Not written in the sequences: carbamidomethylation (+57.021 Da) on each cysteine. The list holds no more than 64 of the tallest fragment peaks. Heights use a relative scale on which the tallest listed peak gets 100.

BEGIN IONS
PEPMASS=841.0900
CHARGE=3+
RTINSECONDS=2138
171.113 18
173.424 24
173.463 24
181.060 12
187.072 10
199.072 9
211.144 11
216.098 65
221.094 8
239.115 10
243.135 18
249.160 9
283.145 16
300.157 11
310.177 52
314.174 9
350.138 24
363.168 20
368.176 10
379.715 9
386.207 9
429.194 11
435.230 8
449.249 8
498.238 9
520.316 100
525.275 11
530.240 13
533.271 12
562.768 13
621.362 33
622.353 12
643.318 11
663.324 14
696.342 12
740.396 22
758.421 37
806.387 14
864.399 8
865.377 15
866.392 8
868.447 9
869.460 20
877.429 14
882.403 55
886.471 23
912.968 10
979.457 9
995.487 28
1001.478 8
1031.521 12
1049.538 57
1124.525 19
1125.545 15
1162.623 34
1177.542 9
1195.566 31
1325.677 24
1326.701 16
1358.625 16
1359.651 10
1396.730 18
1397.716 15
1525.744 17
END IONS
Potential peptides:
1. [Carbamyl]-KSQFYGEIEAYLYQHTPLYK, good
Modified residues: carbamylation on the N-terminus
Formula: C119H169N27O34
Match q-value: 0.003
From protein: Major outer membrane protein (HMPREF0397_1003, D5RCR8)
Location: 260-279
Organism: Fusobacterium nucleatum
Assigned peaks: int(GE) 187.072 | int(PL) 211.144 | int(SQ) 216.098 | int(YG) 221.094 | int(HT) 239.115 | int(EI) 243.135 | int(GEI) 300.157 | y2 310.177 | int(IEA) 314.174 | int(YGE) 350.138 | int(SQF) 363.168 | y6++ 379.715 | y7-NH3++ 435.230 | int(HTPL) 449.249 | y4 520.316 | y8++ 525.275 | int(YQHT) 530.240 | y5 621.362 | y6-H2O 740.396 | y6 758.421 | b7-H2O 865.377 | y7-NH3 869.460 | b14++ 882.403 | y7 886.471 | y15++ 912.968 | b8-NH3 979.457 | b16++ 1001.478 | y8-H2O 1031.521 | y8 1049.538 | y9 1162.623 | y10 1325.677 | y11 1396.730 | y12 1525.744

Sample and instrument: This sample is of Fusobacterium nucleatum subsp. nucleatum ATCC 23726 origin. Conditions of this sample: strain: ATCC 23726. The protein sample was treated with trypsin for digestion. Acquisition details: instrument Orbitrap Fusion, fragmentation HCD.